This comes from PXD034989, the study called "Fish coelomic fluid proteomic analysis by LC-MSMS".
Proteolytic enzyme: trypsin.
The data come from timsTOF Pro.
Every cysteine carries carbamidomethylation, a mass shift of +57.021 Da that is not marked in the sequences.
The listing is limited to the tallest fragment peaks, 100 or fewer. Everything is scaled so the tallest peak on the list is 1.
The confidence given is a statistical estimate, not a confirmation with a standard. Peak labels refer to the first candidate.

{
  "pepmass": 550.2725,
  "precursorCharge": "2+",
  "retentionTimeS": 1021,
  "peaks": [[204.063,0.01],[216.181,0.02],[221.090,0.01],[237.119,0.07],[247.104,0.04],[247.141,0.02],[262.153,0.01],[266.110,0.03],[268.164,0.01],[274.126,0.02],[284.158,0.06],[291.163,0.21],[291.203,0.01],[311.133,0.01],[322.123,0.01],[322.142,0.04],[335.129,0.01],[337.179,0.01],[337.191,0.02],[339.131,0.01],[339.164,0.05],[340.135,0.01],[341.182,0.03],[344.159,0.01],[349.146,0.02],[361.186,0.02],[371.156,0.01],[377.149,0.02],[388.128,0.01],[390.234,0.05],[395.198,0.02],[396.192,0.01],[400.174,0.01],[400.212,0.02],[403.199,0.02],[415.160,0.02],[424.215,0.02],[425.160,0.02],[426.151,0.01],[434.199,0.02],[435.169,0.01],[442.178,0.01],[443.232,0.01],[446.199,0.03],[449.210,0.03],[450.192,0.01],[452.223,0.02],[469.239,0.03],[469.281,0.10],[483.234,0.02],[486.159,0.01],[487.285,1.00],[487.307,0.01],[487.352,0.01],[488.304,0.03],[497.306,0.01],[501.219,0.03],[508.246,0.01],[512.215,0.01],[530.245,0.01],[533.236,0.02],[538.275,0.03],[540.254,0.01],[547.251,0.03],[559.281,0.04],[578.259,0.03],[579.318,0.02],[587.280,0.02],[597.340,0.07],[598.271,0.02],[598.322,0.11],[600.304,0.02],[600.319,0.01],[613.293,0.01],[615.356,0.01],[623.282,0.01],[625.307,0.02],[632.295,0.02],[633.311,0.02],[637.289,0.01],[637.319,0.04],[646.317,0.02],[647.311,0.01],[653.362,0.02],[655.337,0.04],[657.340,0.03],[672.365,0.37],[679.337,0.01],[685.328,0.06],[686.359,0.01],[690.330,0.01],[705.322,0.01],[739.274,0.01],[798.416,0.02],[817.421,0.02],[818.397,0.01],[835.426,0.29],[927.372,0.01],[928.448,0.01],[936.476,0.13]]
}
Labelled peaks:
291.163: y3
390.234: y4
487.285: y5
672.365: y7
835.426: y8
936.476: y9
469.281: y5-H2O
597.340: y6-H2O
598.322: y6-NH3
655.337: y7-NH3
817.421: y8-H2O
818.397: y8-NH3
247.104: b2-H2O
237.119: a2
221.090: internal YG
284.158: internal PVS
341.182: internal PVSG
446.199: internal YGQP
Sequence: YTYGQPVSGK - 99%
Monoisotopic mass: 1098.5346 Da | Mass error: -3.8 ppm | Matched intensity: 63% | Bonds covered: 6 of 9